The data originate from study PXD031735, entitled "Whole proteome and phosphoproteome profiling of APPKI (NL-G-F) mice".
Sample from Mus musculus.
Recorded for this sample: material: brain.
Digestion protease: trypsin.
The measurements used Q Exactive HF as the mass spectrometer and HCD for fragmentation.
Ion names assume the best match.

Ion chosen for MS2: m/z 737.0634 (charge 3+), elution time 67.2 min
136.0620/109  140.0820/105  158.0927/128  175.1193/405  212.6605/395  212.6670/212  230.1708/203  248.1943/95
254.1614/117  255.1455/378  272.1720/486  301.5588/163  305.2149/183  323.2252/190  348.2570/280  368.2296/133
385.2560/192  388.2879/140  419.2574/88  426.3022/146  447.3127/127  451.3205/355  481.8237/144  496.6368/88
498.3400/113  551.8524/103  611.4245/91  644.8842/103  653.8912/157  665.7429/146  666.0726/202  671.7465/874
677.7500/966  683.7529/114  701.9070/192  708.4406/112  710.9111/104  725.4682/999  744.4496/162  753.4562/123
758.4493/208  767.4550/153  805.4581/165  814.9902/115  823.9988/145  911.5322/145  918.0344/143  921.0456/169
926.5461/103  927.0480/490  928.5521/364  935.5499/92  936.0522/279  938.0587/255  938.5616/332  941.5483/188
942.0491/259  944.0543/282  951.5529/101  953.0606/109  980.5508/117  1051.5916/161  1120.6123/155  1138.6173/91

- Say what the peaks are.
  175.12: y1 +R
272.17: y2 +P
385.26: y3 +L
498.34: y4 +I
611.42: y5 +L
725.47: y6 +N
911.53: y8 +AD
447.31: b2++ +(+304.21)-K(+304.21)R
158.09: y1-NH3
254.16: y2-H2O
255.15: y2-NH3
368.23: y3-NH3
708.44: y6-NH3
980.55: y9-H3PO4
1051.59: y10-H3PO4
481.82: b3-H3PO4++
305.21: tag ion

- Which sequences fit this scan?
  - (+304.21)-K(+304.21)RS(+79.97)AS(+79.97)ADNLILPR: almost certain, 99%

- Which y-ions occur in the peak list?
  y1, y2, y3, y4, y5, y6 and y8.

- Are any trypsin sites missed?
  Yes, 2; the enzyme did not cut after K1 and R2.

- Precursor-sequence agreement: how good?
  Calculated m/z: 737.0632; error: +0.3 ppm.